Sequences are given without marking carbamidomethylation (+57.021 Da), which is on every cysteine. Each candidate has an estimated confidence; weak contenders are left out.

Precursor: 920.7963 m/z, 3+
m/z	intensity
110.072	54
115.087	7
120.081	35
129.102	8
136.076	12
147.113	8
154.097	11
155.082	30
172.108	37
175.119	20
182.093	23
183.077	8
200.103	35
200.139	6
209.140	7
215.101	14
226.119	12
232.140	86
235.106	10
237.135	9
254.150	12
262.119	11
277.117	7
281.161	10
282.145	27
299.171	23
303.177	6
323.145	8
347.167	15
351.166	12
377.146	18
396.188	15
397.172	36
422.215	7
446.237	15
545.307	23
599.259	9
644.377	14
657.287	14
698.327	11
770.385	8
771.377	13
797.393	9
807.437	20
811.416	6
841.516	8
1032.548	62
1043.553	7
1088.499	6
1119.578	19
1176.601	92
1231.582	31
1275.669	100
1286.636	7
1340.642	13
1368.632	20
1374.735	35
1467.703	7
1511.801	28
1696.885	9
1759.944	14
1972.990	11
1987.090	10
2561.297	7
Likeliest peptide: QAVDFNIFEGQHVVGSPQYVVVN[Deamidated]GR, near certain
Chemical formula: C124H186N34O38 | Calculated monoisotopic mass: 2759.3667 Da | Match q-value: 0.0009 | Taxon: Spodoptera frugiperda | Observed mass: 2759.367 Da
Assigned peaks: 1275.67 y12; 1176.60 y11; 232.14 y2; 1032.55 y9; 110.07 H immonium; 172.11 a2; 397.17 b4-NH3; 200.10 b2; 1374.74 y13; 120.08 F immonium; 1231.58 b11-H2O; 1511.80 y14; 282.15 b3-NH3; 545.31 y5; 299.17 b3; 182.09 b2-H2O; 175.12 y1; 807.44 y7; 1368.63 b12-H2O; 1119.58 y10; 377.15 int(DFN); 396.19 b4-H2O; 347.17 y3; 446.24 y4; 644.38 y6; 215.10 int(VD); 136.08 Y immonium; 226.12 int(PQ); 262.12 int(FN); 1972.99 y18; 281.16 b3-H2O; 237.14 int(HV); 1696.89 y16; 183.08 b2-NH3; 323.15 int(GQH); 770.39 b7-H2O; 277.12 int(FE); 209.14 int(HV-CO); 422.22 int(GQHV); 1467.70 b13-H2O; 2561.30 y23

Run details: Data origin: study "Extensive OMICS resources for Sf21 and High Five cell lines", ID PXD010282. The study's record names Spodoptera frugiperda and Trichoplusia ni. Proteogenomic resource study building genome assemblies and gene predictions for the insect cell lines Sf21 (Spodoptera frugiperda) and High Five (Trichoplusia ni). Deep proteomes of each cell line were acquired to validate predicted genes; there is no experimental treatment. Digest: trypsin. Fragment m/z values are singly charged equivalents where a charge could be assigned, and as recorded otherwise.